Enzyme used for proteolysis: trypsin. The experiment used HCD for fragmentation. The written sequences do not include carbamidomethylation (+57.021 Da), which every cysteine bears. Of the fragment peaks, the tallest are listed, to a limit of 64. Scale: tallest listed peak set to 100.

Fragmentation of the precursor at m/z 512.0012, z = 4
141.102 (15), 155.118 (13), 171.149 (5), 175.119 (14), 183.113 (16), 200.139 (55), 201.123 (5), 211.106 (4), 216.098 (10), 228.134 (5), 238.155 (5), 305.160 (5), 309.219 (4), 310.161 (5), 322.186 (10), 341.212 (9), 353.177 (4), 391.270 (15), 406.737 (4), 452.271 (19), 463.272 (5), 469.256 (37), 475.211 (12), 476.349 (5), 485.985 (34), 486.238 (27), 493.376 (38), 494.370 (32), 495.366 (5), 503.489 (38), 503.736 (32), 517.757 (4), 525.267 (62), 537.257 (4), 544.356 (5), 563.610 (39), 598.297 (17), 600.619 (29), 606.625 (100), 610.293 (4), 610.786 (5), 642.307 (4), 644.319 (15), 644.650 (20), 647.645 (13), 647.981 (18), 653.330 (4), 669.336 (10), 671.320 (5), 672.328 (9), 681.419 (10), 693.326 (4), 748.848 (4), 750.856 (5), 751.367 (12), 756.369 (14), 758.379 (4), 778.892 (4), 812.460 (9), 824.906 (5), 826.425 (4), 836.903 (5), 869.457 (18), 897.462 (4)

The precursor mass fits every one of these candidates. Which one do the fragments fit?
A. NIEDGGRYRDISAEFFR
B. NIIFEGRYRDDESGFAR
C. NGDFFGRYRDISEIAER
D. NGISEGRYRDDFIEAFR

A - NIEDGGRYRDISAEFFR. For the b and y ions, the match counts are 12 for A, 6 for B, 3 for C and 4 for D.

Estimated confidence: high
Annotated peaks:
mz,ion
606.625,y15^3
525.267,y13^3
200.139,a2
563.610,y14^3
469.256,y3
644.650,y16^3 13C
869.457,y7
598.297,y4
183.113,int IS-H2O
644.319,y16^3
756.369,y6
175.119,y1
322.186,y2
669.336,y5
228.134,b2
305.160,y2-NH3
201.123,int IS
778.892,y13-NH3^2
211.106,b2-NH3